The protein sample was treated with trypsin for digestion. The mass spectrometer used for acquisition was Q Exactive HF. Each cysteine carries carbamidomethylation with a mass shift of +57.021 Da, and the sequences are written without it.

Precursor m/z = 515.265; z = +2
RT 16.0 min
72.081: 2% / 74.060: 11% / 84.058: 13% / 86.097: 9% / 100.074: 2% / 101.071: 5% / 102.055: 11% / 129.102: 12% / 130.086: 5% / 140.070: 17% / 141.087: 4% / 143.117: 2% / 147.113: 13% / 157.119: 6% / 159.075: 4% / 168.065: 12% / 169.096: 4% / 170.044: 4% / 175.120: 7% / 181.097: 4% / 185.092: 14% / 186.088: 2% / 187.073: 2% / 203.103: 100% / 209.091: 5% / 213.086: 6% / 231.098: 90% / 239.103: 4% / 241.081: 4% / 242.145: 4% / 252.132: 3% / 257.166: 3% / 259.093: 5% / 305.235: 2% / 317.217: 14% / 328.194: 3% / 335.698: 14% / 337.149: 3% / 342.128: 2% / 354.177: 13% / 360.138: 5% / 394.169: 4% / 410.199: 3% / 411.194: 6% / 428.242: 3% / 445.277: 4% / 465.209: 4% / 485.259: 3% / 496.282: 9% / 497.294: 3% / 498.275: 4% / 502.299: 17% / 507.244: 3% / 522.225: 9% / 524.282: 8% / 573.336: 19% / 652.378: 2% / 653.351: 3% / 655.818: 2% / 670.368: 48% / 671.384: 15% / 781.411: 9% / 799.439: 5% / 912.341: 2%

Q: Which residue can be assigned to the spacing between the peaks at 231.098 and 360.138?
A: A difference of 129.040 is observed; it matches glutamate (E), residue mass 129.043.

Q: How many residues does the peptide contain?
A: 10 amino acid residues.

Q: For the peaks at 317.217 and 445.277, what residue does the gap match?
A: The gap is 128.060, which matches glutamine (Q), residue mass 128.059.

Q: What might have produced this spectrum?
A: TEEPAGQGIK
Assignment confidence: near certain
Other possibilities: nothing close

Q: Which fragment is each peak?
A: 74.060 a1; 86.097 immonium L/I; 101.071 immonium Q; 102.055 immonium E; 129.102 y1-18; 130.086 y1-17; 147.113 y1; 169.096 PA internal; 186.088 GQ internal; 203.103 a2; 213.086 b2-18; 231.098 b2; 241.081 EE-18 internal; 259.093 EE internal; 317.217 y3; 335.698 y7^2; 342.128 b3-18; 354.177 PAGQ internal; 360.138 b3; 445.277 y4; 502.299 y5; 524.282 PAGQGI internal; 573.336 y6

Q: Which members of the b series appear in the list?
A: b2 and b3.